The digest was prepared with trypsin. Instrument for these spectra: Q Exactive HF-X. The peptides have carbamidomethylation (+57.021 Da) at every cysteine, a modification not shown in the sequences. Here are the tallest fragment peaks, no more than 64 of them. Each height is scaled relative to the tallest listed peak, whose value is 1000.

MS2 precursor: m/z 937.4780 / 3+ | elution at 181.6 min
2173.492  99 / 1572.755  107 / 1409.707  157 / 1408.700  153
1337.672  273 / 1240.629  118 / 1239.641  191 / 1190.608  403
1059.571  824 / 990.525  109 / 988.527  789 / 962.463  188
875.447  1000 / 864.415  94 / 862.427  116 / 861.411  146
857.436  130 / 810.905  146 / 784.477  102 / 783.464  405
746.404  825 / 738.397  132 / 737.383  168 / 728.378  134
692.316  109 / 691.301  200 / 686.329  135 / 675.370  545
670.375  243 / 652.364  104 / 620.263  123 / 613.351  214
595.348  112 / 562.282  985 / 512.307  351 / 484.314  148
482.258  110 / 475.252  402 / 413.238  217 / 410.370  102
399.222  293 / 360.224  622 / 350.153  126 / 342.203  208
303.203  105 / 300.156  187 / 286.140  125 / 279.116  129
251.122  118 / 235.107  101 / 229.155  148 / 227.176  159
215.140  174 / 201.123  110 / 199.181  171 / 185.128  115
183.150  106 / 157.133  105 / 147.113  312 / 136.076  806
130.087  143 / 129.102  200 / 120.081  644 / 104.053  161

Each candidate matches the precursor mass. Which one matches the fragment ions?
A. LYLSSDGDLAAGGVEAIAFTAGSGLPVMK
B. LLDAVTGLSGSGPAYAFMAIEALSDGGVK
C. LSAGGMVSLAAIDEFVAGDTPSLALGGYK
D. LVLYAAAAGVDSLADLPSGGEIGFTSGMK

B, namely LLDAVTGLSGSGPAYAFMAIEALSDGGVK. Matched b and y ion counts: 2 for A, 21 for B, 2 for C and 1 for D.

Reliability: very high
Annotated peaks: [(104.053, "imm M"), (120.081, "imm F"), (129.102, "y1-H2O"), (130.087, "y1-NH3"), (136.076, "imm Y"), (147.113, "y1"), (157.133, "internal AI-CO"), (185.128, "internal AI"), (199.181, "a2"), (201.123, "internal VT"), (227.176, "b2"), (229.155, "y2-NH3"), (235.107, "internal AY"), (251.122, "internal FM-CO"), (279.116, "internal FM"), (286.140, "internal DAV"), (300.156, "internal LDA"), (303.203, "y3"), (342.203, "b3"), (350.153, "internal AFM"), (360.224, "y4"), (399.222, "internal LDAV"), (413.238, "b4"), (475.252, "y5"), (484.314, "a5"), (512.307, "b5"), (562.282, "y6"), (595.348, "b6-H2O"), (613.351, "b6"), (652.364, "b7-H2O"), (670.375, "b7"), (675.370, "y7"), (746.404, "y8"), (783.464, "b8"), (857.436, "y9-H2O"), (875.447, "y9"), (962.463, "y20-NH3²⁺"), (988.527, "y10"), (1059.571, "y11"), (1190.608, "y12"), (1239.641, "b14"), (1337.672, "y13"), (1408.700, "y14"), (1409.707, "y14 M+1")]